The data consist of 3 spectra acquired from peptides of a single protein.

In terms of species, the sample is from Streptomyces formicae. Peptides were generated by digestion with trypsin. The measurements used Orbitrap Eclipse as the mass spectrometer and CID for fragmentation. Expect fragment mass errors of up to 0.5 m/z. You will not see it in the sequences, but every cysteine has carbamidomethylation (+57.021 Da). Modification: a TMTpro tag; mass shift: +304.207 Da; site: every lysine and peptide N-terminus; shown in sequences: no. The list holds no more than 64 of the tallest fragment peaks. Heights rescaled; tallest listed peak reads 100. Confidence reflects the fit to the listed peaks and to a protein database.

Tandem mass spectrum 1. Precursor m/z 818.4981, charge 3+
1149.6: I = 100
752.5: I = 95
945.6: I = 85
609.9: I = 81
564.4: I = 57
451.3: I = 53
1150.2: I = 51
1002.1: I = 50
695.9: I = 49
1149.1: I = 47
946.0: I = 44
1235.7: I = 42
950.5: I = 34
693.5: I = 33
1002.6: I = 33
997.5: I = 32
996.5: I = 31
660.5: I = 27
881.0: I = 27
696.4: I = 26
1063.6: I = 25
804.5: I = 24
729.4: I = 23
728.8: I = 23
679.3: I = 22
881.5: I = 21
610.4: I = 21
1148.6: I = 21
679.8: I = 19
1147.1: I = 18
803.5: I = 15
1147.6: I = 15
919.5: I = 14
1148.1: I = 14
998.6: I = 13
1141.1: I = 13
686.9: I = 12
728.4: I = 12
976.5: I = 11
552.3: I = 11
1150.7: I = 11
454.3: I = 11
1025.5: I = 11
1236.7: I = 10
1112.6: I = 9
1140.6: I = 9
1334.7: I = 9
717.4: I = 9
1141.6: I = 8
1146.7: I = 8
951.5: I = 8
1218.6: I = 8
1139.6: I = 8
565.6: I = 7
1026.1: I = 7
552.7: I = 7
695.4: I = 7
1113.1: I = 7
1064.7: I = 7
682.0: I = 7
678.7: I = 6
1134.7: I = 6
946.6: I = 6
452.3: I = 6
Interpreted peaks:
mz,ion
451.3,y1 +K
564.4,y2 +L
693.5,y3 +E
950.5,y5 +EQ
1063.6,y6 +L
1134.7,y7 +A
1235.7,y8 +T
1025.5,y13²⁺
454.3,b3²⁺ +VKA
552.3,b5²⁺ +PV
609.9,b6²⁺ +D
660.5,b7²⁺ +T
695.9,b8²⁺ +A
752.5,b9²⁺ +L
881.0,b11²⁺ +EQ
945.6,b12²⁺ +E
1002.1,b13²⁺ +L
803.5,y4-H2O
804.5,y4-NH3
686.9,b8-H2O²⁺
452.3,y1 13C
565.6,y2 13C
951.5,y5 13C
1064.7,y6 13C
1236.7,y8 13C
Putative peptide: VKAPVDTALEQELK (firm, 99%)

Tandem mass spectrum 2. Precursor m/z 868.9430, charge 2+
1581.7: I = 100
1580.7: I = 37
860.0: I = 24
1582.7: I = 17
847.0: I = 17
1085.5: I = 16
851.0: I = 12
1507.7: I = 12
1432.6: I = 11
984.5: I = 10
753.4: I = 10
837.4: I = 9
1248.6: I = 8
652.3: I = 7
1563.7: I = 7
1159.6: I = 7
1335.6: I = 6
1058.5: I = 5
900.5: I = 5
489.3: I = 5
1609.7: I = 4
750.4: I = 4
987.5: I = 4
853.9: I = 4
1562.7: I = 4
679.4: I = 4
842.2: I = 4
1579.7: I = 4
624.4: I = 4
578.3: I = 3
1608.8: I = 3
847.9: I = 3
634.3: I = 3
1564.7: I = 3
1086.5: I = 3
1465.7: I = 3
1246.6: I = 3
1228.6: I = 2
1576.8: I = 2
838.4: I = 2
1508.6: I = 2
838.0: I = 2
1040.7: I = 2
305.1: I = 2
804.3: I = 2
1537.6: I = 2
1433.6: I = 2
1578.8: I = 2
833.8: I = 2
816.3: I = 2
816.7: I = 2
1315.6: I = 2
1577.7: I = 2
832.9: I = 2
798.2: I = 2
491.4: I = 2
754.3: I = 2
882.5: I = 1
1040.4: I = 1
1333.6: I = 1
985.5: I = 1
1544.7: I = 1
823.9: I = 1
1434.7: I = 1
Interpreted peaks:
mz,ion
578.3,y5
679.4,y6 +T
750.4,y7 +A
837.4,y8 +S
984.5,y9 +F
1085.5,y10 +T
1248.6,y11 +Y
1335.6,y12 +S
489.3,b2 +PS
652.3,b3 +Y
753.4,b4 +T
900.5,b5 +F
987.5,b6 +S
1058.5,b7 +A
1159.6,b8 +T
1246.6,b9 +S
1333.6,b10 +S
1562.7,b12 +TQ
634.3,b3-H2O
882.5,b5-H2O
1228.6,b9-H2O
1315.6,b10-H2O
1544.7,b12-H2O
624.4,a3
860.0,precursor-H2O²⁺
754.3,b4 13C
985.5,y9 13C
1086.5,y10 13C
Putative peptide: PSYTFSATSSTQR (firm, 99%)

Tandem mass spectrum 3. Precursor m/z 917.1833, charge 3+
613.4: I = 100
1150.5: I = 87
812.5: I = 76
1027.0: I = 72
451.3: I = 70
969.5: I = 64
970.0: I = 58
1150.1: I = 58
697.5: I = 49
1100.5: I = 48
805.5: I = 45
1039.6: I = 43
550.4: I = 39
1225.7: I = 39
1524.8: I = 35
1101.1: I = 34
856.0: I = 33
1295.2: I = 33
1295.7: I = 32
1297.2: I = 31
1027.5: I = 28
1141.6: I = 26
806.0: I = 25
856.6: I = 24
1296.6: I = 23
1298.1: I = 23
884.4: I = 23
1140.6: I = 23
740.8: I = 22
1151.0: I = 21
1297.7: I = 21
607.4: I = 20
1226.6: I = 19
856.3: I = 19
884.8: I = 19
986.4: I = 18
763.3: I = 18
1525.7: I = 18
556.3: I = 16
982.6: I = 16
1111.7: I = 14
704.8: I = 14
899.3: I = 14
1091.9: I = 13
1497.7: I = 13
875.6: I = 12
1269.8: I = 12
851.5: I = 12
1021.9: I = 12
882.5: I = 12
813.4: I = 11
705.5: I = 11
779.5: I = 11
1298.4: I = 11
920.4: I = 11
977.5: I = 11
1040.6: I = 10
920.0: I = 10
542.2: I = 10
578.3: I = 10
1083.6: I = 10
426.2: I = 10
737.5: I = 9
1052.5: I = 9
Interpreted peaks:
mz,ion
451.3,y1 +K
550.4,y2 +V
697.5,y3 +F
812.5,y4 +D
982.6,y6 +AV
1039.6,y7 +G
1140.6,y8 +T
1269.8,y9 +E
1524.8,y12 +PSA
763.3,y12²⁺
737.5,b1 +K
851.5,b2 +N
426.2,b2²⁺
1111.7,b4 +PY
556.3,b4²⁺
1225.7,b5 +N
613.4,b5²⁺
740.8,b8²⁺ +PSA
805.5,b9²⁺ +E
856.0,b10²⁺ +T
884.4,b11²⁺ +G
920.0,b12²⁺ +A
969.5,b13²⁺ +V
1027.0,b14²⁺ +D
1100.5,b15²⁺ +F
1150.5,b16²⁺ +V
875.6,b11-H2O²⁺
705.5,b7²⁺ or y11-H2O²⁺
813.4,y4 13C
1040.6,y7 13C
1226.6,b5 13C
1525.7,y12 13C
Putative peptide: KNPYNPSAETGAVDFVK (firm, 99%)

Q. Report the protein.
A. Outer membrane stress sensor protease DegS (KY5_2774, A0A291Q840).

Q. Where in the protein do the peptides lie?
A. KNPYNPSAETGAVDFVK (170-186), VKAPVDTALEQELK (651-664), PSYTFSATSSTQR (774-786).

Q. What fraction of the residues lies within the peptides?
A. Coverage by residue: 44 of 1094 (4%).